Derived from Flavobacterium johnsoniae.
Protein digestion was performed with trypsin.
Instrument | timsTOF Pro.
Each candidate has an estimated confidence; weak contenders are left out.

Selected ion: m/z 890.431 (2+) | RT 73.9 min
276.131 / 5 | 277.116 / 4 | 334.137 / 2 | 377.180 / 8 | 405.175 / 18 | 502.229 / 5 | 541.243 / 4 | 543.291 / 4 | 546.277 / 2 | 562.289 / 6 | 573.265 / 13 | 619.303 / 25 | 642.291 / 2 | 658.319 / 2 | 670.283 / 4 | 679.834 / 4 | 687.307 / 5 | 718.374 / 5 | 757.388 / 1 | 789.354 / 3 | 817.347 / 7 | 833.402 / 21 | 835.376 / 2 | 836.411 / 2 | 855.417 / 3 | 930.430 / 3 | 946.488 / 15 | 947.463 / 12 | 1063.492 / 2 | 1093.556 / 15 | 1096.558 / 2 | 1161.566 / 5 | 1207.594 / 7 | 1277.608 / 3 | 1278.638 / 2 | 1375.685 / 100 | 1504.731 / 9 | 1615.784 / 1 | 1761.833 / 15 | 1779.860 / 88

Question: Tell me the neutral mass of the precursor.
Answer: A neutral mass of 1778.847 Da follows from (m/z − 1.00728) × 2.

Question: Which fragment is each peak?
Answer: y6+ at 562.29 | y7+ at 619.30 | y8+ at 718.37 | y9+ at 833.40 | y10+ at 946.49 | y11+ at 1093.56 | y12+ at 1207.59 | y13+ at 1278.64 | y14+ at 1375.69 | y15+ at 1504.73 | b3+ at 276.13 | b4+ at 405.18 | b5+ at 502.23 | b6+ at 573.27 | b7+ at 687.31 | b9+ at 947.46 | b11+ at 1161.57 | y14-NH3++ at 679.83 | b7-NH3+ at 670.28 | b8-NH3+ at 817.35 | b9-NH3+ at 930.43 | a4+ at 377.18 | parent+ at 1779.86 | internal-FE at 277.12 | internal-PANFL at 543.29 | internal-PANFLD at 658.32

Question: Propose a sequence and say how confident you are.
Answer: AGFEPANFLDVGGTADAK
Conf.: 99%

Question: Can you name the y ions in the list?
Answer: y6, y7, y8, y9, y10, y11, y12, y13, y14 and y15.

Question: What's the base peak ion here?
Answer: The peak at m/z 1375.685 belongs to y14+, i.e. the last 14 residues (PANFLDVGGTADAK), charge 1+.